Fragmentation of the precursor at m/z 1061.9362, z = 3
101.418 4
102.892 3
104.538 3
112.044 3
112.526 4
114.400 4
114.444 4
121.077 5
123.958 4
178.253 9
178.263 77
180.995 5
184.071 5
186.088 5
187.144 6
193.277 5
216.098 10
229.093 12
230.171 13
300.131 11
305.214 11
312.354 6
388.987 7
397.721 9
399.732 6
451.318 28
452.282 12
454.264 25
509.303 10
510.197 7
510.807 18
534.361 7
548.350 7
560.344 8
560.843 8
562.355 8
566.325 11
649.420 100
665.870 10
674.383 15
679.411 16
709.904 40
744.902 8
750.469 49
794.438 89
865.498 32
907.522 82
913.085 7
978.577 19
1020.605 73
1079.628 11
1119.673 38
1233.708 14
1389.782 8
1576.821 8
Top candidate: [TMTpro]-FGGIDILVNNASAISLTNTLDTPTK[TMTpro] [0.99]
Molecular formula: C129[13C]14H237N31[15N]4O45
Theoretical neutral mass: 3182.7684 Da
Matched intensity: 65%
Bond coverage: 15 of 24
Precursor neutral mass: 3182.787 Da
Ions assigned: 186.088: internal NA | 216.098: internal TN | 229.093: internal NN | 300.131: internal NNA | 305.214: tag ion | 451.318: y1 | 452.282: b1 | 509.303: b2 | 534.361: y2-H2O | 566.325: b3 | 649.420: y3 | 679.411: b4 | 750.469: y4 | 794.438: b5 | 865.498: y5 | 907.522: b6 | 978.577: y6 | 1020.605: b7 | 1079.628: y7 | 1119.673: b8 | 1233.708: b9 | 1389.782: y10-H2O

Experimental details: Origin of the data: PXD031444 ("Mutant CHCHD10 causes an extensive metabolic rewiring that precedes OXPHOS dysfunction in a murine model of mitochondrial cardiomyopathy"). The sample material stems from Mus musculus. Conditions of this sample: material: heart. Digestion of the proteins employed trypsin. Setup: Orbitrap Fusion Lumos, HCD.